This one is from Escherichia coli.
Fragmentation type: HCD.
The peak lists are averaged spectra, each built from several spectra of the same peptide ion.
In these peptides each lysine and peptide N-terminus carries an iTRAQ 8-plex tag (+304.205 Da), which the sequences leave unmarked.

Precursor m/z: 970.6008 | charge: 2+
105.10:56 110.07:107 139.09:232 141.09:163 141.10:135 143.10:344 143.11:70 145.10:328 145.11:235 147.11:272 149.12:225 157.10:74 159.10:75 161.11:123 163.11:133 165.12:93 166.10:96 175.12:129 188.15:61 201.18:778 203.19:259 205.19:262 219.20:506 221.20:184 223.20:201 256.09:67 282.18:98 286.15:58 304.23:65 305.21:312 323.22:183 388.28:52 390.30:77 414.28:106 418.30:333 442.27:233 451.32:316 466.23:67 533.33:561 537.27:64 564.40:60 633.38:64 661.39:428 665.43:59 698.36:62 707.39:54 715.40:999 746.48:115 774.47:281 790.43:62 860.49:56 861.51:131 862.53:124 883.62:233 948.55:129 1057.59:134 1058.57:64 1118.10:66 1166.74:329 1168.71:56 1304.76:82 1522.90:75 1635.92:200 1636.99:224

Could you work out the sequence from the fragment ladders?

A precursor at m/z 970.6008 with charge 2+ means a neutral mass of 1939.187 Da.

Series: y; read from: C-terminus; start: water plus a proton (19.018):
y1 451.32: +432.30 = K(+304.21)
y2 883.62: +432.30 = K(+304.21)
y? 1166.74: +283.12 = a gap consistent with P + W
y? 1522.90: +356.16 = a stretch of undetermined residues
MH+ - last y ion: 417.29 = L/I with the terminal +304.21

b ladder from the N-terminus, baseline proton = 1.007:
b1 418.30: +417.29 = L/I with the terminal +304.21
b2 533.33: +115.03 = D
b3 661.39: +128.06 = Q
b4 774.47: +113.08 = L/I
b? 1057.59: +283.12 = a gap consistent with P + W
MH+ less water exceeds the last b ion by 864.59, corresponding to tentatively K(+304.21) + K(+304.21)

These steps get as far as LDQL(283.12 Da)KK, leaving the gaps open. Mass does not tell L from I, so L stands for either.

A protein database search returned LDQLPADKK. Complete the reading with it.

PAD weighs 283.117, for the gap of 283.12.
Its calculated mass is 1939.187 Da, and the precursor gives 1939.187.

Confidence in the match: near certain
Explained peaks: 451.32 (y(1)), 883.62 (y(2)), 1166.74 (y(5)), 1522.90 (y(8)), 418.30 (b(1)), 533.33 (b(2)), 661.39 (b(3)), 774.47 (b(4)), 1057.59 (b(7)), 390.30 (a(1)), 746.48 (a(4)), 282.18 (internal LPA), 305.21 (tag ion)